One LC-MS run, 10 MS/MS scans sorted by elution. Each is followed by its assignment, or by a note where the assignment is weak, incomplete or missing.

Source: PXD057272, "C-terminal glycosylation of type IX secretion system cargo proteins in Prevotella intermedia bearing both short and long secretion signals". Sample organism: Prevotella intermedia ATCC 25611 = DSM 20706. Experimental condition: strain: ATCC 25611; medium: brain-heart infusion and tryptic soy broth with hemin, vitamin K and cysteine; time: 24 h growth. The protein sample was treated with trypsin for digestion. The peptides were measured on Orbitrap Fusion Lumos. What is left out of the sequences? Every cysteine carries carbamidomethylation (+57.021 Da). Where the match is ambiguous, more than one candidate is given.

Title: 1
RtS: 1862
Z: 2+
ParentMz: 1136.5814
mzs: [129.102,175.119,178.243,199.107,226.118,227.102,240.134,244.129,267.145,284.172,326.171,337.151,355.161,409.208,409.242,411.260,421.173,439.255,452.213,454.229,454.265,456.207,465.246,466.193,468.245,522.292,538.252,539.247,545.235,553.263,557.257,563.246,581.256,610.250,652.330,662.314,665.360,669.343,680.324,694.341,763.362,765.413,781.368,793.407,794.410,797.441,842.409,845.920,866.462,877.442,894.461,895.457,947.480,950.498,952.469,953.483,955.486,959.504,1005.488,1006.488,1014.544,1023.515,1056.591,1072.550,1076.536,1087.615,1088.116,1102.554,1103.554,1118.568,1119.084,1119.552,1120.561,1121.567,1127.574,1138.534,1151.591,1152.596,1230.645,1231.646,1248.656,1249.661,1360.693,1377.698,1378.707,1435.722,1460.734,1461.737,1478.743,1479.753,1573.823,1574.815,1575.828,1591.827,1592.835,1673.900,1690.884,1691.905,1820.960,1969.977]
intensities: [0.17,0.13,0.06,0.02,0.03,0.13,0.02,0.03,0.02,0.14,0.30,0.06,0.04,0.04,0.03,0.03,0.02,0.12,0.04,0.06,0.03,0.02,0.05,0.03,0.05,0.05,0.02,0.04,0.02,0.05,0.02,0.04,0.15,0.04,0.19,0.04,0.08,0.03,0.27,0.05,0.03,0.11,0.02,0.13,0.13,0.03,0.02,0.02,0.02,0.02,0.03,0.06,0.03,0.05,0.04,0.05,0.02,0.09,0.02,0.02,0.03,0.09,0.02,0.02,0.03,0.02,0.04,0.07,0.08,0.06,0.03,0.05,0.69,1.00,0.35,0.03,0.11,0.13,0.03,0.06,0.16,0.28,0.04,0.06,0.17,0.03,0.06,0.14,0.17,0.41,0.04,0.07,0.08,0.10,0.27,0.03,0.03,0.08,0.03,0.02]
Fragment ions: no ion series assigned
Best candidate: unknown
Observed mass: 2271.148 Da

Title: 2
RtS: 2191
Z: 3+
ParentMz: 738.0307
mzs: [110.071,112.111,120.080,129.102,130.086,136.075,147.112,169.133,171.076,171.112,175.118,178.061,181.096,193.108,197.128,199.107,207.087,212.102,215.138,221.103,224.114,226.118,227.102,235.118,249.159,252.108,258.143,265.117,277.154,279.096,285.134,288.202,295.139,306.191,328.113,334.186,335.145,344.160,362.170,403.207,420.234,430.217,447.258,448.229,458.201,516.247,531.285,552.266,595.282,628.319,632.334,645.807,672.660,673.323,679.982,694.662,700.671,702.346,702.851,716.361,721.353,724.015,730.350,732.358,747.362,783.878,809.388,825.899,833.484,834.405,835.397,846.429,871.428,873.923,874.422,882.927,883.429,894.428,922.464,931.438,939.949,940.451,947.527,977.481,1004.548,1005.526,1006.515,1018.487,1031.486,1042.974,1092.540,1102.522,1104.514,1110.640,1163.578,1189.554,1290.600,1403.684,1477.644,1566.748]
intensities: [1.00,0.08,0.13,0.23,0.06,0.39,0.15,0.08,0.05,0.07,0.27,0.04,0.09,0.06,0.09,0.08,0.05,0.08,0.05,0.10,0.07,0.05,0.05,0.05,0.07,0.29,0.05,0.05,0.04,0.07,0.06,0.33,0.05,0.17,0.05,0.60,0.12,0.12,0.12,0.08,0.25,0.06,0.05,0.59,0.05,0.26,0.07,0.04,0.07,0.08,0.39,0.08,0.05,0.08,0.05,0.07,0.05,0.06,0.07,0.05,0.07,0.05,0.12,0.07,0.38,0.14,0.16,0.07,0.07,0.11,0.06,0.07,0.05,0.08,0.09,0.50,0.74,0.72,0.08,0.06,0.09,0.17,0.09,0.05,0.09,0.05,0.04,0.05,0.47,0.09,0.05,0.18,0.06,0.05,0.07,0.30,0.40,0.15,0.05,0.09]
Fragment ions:
110.07,immonium H
112.11,a1
120.08,immonium F
136.08,immonium Y
169.13,a2
171.11,PT-CO internal
175.12,y1
181.10,PT-H2O internal
197.13,b2
199.11,PT internal
212.10,NP internal
215.14,LT internal
224.11,HN-CO internal
249.16,YL-CO internal
252.11,HN internal
265.12,TY internal
277.15,YL internal
285.13,HF internal
288.20,y2
306.19,a3
334.19,b3
344.16,PTY-H2O internal
362.17,PTY internal
420.23,a4
430.22,b4-H2O
448.23,b4
516.25,y8++
531.29,y4
595.28,y10++
628.32,b6-H2O
632.33,y5
645.81,y11++
702.35,y12++
702.85,y12++ isotope
732.36,p-NH3+++
747.36,y6
783.88,y13++
809.39,b7
834.41,y14++
873.92,y15-H2O++
874.42,y15-NH3++
882.93,y15++
883.43,y15++ isotope
894.43,y7
931.44,y16-NH3++
939.95,y16++
940.45,y16++ isotope
1031.49,y8
1092.54,b10-H2O
1102.52,y9
1163.58,b11-H2O
1189.55,y10
1290.60,y11
1403.68,y12
1566.75,y13
Best candidate: (+26.02)-LGHNPTYLTSAHFDTNEIR 85%
Observed mass: 2211.070 Da

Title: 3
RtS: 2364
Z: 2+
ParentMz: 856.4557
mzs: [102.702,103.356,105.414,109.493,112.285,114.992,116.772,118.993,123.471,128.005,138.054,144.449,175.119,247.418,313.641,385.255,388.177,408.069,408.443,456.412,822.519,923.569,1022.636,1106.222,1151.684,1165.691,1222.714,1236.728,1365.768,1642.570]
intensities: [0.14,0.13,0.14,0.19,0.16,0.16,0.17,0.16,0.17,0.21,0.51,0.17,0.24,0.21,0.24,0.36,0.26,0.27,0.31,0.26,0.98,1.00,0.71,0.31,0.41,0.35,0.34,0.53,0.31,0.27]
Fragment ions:
175.12,y1
385.26,y3
822.52,y7
923.57,y8
1022.64,y9
1165.69,y10
1236.73,y11
1365.77,y12
Best candidate: AM(+15.99)QEAE(+14.02)VTPLVQPIR 75% / AM(+15.99)QE(+14.02)AEVTPLVQPIR 10%
Species: Prevotella intermedia; Observed mass: 1710.897 Da

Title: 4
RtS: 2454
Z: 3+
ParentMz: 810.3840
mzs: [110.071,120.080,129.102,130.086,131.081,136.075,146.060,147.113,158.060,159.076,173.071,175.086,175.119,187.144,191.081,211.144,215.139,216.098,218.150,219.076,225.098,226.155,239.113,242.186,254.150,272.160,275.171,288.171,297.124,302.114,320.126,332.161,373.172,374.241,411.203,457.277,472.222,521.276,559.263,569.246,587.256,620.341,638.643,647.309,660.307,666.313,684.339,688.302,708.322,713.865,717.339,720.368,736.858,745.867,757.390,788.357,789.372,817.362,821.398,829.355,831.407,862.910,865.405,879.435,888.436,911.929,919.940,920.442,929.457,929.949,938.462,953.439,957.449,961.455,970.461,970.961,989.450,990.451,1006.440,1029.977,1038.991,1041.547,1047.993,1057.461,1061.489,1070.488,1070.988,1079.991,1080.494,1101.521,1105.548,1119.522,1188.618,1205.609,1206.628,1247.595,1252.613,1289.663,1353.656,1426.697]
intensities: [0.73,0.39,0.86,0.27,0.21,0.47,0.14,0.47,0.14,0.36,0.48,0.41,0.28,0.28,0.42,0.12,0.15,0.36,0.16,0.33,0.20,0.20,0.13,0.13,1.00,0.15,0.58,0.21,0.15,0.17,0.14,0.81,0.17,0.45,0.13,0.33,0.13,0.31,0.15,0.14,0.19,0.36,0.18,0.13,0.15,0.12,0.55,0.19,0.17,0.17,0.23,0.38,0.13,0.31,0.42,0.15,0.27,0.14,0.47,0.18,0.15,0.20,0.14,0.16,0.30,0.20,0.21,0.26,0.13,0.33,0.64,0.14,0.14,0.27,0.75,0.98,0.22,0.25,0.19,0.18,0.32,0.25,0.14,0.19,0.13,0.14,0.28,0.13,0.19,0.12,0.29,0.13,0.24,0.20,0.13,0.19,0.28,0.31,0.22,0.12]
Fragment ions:
110.07,immonium H
120.08,immonium F
129.10,y1-H2O
130.09,y1-NH3
131.08,a2
136.08,immonium Y
147.11,y1
159.08,b2
218.15,y2
254.15,b3-H2O
272.16,b3
275.17,y3
374.24,y4
411.20,y7++
457.28,y5-CH4SO
521.28,y5
620.34,y6-CH4SO
684.34,y6
821.40,y7
1070.49,y18-NH3++
1070.99,y18-NH3++ isotope
1119.52,y10-NH3
Best candidate: GTLWTNFSHTFSN(+0.98)LHYM(+15.99)VGAK with an M+1 precursor 50% / GTLWTN(+0.98)FSHTFSNLHYM(+15.99)VGAK with an M+1 precursor 40%
Species: Prevotella intermedia; Observed mass: 2428.130 Da (M+1 peak)

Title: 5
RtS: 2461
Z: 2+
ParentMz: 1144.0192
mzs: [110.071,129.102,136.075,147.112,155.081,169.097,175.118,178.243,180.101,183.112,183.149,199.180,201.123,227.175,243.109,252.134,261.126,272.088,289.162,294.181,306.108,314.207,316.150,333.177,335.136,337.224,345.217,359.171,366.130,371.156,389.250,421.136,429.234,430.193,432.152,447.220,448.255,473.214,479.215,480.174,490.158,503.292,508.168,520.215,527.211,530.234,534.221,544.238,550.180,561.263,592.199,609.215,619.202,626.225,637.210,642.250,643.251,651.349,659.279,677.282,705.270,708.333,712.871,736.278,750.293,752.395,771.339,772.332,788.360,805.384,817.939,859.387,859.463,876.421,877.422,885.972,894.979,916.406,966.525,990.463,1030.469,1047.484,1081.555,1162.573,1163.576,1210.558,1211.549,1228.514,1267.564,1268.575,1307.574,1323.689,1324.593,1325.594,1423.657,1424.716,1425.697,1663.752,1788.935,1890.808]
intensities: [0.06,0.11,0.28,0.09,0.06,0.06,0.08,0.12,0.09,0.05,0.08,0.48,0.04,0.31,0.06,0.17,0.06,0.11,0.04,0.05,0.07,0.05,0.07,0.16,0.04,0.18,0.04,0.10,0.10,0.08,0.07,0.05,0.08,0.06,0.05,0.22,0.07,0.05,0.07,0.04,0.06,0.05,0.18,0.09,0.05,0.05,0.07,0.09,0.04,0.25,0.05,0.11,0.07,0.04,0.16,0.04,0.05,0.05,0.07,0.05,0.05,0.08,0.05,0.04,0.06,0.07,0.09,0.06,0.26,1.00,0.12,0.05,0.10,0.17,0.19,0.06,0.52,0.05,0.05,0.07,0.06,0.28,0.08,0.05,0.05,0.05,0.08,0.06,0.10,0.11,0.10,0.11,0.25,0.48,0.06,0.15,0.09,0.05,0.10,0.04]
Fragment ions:
110.07,immonium H
129.10,y1-H2O
136.08,immonium Y
147.11,y1
199.18,a2
227.18,b2
243.11,GNA internal
314.21,b3
316.15,y3-NH3
333.18,y3
335.14,YGN internal
366.13,SDY internal
429.23,b4
430.19,y4-NH3
432.15,DYH(+15.99) internal
447.22,y4
479.22,ISDY internal
544.24,y5-NH3
561.26,y5
708.33,y6
Best candidate: LISDYH(+15.99)EVGGYGNASFNNGEK 65%
Observed mass: 2286.024 Da

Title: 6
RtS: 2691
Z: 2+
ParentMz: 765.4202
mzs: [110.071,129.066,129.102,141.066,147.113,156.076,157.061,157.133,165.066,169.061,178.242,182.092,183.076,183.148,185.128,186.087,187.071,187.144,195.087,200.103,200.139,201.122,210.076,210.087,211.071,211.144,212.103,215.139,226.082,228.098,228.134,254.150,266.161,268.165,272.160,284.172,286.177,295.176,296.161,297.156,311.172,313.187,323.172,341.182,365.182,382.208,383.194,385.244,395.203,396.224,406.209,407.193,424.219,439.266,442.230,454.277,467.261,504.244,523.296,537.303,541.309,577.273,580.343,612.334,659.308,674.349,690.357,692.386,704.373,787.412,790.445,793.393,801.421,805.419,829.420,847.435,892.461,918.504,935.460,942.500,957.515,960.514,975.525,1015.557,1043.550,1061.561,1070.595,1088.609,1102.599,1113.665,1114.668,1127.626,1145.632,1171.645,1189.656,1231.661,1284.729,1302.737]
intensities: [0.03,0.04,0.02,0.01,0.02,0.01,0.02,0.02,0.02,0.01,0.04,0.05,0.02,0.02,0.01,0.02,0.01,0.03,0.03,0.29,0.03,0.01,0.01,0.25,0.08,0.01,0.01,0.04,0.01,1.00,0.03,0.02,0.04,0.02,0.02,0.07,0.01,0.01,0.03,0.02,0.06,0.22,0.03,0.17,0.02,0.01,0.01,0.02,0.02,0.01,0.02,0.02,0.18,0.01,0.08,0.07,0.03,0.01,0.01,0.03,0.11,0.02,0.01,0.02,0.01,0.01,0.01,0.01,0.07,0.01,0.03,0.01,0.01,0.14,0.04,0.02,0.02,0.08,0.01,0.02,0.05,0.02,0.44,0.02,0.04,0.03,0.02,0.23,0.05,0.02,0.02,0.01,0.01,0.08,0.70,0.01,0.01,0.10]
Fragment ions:
110.07,immonium H
129.07,a1
129.10,y1-H2O
147.11,y1
157.06,b1
157.13,AI-CO internal
185.13,AI internal
187.14,IT-CO internal
195.09,GH internal
200.10,a2
201.12,SL internal
210.09,b2-H2O
211.07,b2-NH3
215.14,IT internal
228.10,b2
254.15,TLG-H2O internal
266.16,y2-H2O
268.17,AIT-H2O internal
272.16,TLG internal
284.17,y2
286.18,AIT internal
313.19,a3
323.17,b3-H2O
341.18,b3
385.24,ITLG internal
395.20,SLGH internal
424.22,b4-H2O
442.23,b4
454.28,y4
523.30,y5-H2O
537.30,b5-H2O
541.31,y5
612.33,b6
704.37,y6
787.41,y7-H2O
805.42,y7
918.50,y8
957.52,y9-H2O
975.53,y9
1070.60,y10-H2O
1088.61,y10
1171.65,b11-H2O
1189.66,b11
1284.73,y12-H2O
1302.74,y12
Best candidate: (+42.01)-NAITLGLTYSLGHK 85%
Elemental formula: C69H112N18O21; Observed mass: 1528.826 Da

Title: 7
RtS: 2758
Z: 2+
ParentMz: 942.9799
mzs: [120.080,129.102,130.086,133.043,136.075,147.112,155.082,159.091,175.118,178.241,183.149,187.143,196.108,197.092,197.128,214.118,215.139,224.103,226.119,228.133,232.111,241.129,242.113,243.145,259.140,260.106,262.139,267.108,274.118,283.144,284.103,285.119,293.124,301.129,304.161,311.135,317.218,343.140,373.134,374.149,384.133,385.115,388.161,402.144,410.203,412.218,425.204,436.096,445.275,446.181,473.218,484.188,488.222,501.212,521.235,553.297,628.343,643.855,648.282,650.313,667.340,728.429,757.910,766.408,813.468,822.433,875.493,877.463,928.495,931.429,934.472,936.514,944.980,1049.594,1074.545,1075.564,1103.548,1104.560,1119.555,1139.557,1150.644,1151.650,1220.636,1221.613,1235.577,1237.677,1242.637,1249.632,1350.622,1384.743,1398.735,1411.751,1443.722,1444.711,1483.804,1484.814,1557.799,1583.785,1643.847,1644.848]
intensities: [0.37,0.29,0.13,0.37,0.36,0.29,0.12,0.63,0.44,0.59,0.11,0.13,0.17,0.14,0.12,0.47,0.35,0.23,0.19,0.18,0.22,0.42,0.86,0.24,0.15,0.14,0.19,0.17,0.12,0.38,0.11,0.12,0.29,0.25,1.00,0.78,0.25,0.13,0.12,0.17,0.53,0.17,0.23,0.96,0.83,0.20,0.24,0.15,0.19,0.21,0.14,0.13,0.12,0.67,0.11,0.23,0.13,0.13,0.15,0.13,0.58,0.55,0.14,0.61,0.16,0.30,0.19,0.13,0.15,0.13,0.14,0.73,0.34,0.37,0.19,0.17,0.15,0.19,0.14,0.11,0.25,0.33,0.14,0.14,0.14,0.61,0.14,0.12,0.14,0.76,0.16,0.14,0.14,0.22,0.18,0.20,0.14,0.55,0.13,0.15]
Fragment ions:
120.08,immonium F
129.10,y1-H2O
130.09,y1-NH3
133.04,immonium C(cam)
136.08,immonium Y
147.11,y1
187.14,TL-CO internal
197.13,TL-H2O internal
214.12,a2
215.14,TL internal
224.10,b2-H2O
232.11,CV-CO internal
242.11,b2
243.15,NK internal
260.11,CV internal
262.14,y2
374.15,a3
384.13,b3-H2O
385.12,b3-NH3
402.14,b3
425.20,y3
473.22,a4
484.19,b4-NH3
501.21,b4
521.24,NKYD internal
553.30,y4
648.28,b5
650.31,y5-NH3
667.34,y5
766.41,y6
822.43,y14++
931.43,b8-H2O
934.47,p-NH3++
936.51,y8
1049.59,y9
1119.56,b10
1150.64,y10
1151.65,y10 isotope
1237.68,y11
1384.74,y12
1443.72,b13-NH3
1483.80,y13
1484.81,y13 isotope
1643.85,y14
1644.85,y14 isotope
Best candidate: (+26.02)-NTCVFSTLGIVNKYDK 80%
Observed mass: 1883.945 Da

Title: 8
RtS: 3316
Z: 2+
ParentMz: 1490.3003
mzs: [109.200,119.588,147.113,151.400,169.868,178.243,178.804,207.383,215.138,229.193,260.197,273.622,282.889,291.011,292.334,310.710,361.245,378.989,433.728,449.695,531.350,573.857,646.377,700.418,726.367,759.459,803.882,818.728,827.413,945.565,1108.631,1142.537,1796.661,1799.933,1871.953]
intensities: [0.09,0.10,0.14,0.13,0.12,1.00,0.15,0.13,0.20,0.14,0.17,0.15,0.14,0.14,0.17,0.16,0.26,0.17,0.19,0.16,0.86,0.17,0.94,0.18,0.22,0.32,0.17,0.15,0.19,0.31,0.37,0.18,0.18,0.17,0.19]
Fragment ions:
147.11,y1
215.14,b2
260.20,y2
361.25,y3
531.35,y5
646.38,y6
726.37,b7-H2O
759.46,y7
827.41,b8-H2O
945.57,y9
1108.63,y10
Best candidate: TLTLEDATINIEKEDAIYSVIDGLTLK with an M+1 precursor 35% / TLTLEDATINIEKENAIYSVIDGLTLK with an M+2 precursor 30% / TLTLEDATINIEKEN(+0.98)AIYSVIDGLTLK with an M+1 precursor 15% / TLTLEDATIN(+0.98)IEKENAIYSVIDGLTLK with an M+1 precursor 10%
Observed mass: 2978.586 Da (M+1 peak)

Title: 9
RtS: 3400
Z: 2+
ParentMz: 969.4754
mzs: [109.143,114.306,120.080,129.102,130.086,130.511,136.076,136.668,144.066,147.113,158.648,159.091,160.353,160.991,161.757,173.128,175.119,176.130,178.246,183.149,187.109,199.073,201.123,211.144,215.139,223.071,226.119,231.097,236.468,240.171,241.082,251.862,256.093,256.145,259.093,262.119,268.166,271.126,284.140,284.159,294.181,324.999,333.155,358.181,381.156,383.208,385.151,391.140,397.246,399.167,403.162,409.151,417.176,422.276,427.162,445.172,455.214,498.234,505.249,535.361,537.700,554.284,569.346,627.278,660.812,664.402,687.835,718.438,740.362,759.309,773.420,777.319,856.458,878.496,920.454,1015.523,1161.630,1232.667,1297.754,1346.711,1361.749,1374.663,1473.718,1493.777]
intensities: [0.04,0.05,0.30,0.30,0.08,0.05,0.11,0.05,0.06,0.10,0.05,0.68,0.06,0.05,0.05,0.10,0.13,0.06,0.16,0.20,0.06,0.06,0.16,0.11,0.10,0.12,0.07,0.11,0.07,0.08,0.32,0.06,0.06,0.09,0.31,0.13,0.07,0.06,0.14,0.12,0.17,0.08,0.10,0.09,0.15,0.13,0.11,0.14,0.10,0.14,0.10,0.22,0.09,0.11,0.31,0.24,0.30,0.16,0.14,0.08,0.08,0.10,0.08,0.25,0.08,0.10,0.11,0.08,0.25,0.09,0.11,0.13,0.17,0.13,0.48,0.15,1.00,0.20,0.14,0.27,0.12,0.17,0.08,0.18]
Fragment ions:
120.08,immonium F
129.10,y1-H2O
130.09,y1-NH3
144.07,a1
147.11,y1
159.09,immonium W
231.10,a2
241.08,b2-H2O
256.15,PW-CO internal
259.09,b2
262.12,FN internal
284.14,PW internal
294.18,y2
333.16,FNA internal
383.21,PWV internal
417.18,a3
422.28,y3
427.16,b3-H2O
445.17,b3
498.23,PWVD internal
535.36,y4
627.28,PWVDE internal
664.40,y5
740.36,PWVDEL internal
759.31,b6-H2O
777.32,b6
878.50,y7
1161.63,y9
1232.67,y10
1346.71,y11
1493.78,y12
Best candidate: (+42.01)-ESWFNAPWVDELKFK 85%
Elemental formula: C94H128N20O25; Observed mass: 1936.936 Da

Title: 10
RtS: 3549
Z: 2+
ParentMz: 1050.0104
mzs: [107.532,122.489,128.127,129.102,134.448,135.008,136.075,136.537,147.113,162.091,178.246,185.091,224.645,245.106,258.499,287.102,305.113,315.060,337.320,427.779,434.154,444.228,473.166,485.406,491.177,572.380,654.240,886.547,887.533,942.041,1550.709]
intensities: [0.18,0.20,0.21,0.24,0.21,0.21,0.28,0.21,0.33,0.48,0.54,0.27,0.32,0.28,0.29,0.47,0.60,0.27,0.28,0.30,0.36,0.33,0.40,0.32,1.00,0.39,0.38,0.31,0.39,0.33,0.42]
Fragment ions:
129.10,y1-H2O
136.08,immonium Y
147.11,y1
162.09,a1
287.10,b2-H2O
305.11,b2
434.15,b3
473.17,b4-H2O
491.18,b4
572.38,y5
654.24,b5
886.55,y9
Best candidate: (+42.01)-FDEGYAATGCVATAAAQILK 40%
Observed mass: 2098.006 Da